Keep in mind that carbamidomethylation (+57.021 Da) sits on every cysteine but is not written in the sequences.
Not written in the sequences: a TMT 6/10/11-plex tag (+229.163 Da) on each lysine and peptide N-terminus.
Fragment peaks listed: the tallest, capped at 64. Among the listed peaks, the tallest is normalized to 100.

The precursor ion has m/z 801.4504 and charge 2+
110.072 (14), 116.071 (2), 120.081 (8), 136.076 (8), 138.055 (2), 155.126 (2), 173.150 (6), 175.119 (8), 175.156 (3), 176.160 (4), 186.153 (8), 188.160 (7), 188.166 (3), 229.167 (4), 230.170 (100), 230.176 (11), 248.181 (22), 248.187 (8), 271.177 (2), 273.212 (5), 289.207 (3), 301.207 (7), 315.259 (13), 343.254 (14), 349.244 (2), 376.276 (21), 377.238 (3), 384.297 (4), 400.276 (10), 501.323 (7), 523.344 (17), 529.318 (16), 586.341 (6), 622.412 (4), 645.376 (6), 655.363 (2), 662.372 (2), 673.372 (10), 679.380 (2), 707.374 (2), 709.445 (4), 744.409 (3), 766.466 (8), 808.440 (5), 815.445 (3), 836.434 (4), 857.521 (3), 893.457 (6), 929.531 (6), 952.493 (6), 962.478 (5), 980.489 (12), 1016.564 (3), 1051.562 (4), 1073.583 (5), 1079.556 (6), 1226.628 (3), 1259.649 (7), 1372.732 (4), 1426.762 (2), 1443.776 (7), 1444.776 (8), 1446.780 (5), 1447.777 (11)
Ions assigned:
376.28 y1 +K
523.34 y2 +F
622.41 y3 +V
709.45 y4 +S
766.47 y5 +G
929.53 y6 +Y
1016.56 y7 +S
1073.58 y8 +G
1259.65 y10 +GE
343.25 b1 +L
400.28 b2 +G
529.32 b3 +E
586.34 b4 +G
673.37 b5 +S
836.43 b6 +Y
893.46 b7 +G
980.49 b8 +S
1079.56 b9 +V
1226.63 b10 +F
655.36 b5-H2O
962.48 b8-H2O
315.26 a1
501.32 a3
645.38 a5
808.44 a6
952.49 a8
1051.56 a9
120.08 immonium F
136.08 immonium Y
230.17 cleaved tag
Suggested sequence: LGEGSYGSVFK
Chance of being right: 0.99
Modifications: only the fixed ones; Chemical formula: C68[13C]8H118N14[15N]2O21; Theoretical neutral mass: 1600.8867 Da; Precursor error: -0.3 ppm; Cleavages seen: 10 of 10; Order not shown by the fragments: none

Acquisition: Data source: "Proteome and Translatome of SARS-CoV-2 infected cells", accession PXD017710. The sample derives from Homo sapiens. Conditions of this sample: run type: fraction series; material: cells; fraction: 5. Cleavage enzyme: trypsin. Fragment spectra were generated by HCD and measured on Q Exactive HF.